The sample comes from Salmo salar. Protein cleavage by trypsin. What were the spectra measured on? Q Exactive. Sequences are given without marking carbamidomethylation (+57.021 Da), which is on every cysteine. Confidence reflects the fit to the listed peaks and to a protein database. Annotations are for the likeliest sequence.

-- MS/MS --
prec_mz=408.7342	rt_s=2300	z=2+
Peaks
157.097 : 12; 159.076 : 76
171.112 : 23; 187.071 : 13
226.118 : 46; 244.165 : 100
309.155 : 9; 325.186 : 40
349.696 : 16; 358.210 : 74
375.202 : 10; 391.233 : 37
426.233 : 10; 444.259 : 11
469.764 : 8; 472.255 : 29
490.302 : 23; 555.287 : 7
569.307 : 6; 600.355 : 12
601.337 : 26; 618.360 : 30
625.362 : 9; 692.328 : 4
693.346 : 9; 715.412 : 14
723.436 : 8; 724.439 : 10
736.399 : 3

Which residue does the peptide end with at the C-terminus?
Lysine (K)

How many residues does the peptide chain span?
The peptide has 7 residues.

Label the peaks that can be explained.
y2	244.165
y6^2+	358.210
internal PQ	226.118
internal PQV	325.186
y3	391.233
y5	618.360
internal PQVF	472.255
y5-17	601.337
y4	490.302
a2	171.112
y6-17^2+	349.696
y6	715.412
b4	426.233
internal QVF	375.202
b3-18	309.155
b5-18	555.287
internal PQVFP	569.307

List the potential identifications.
TPQVFPK, secure

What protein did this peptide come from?
Plasminogen (LOC106571394, A0A1S3MAB2), residues 405 to 411.

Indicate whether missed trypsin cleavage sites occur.
None.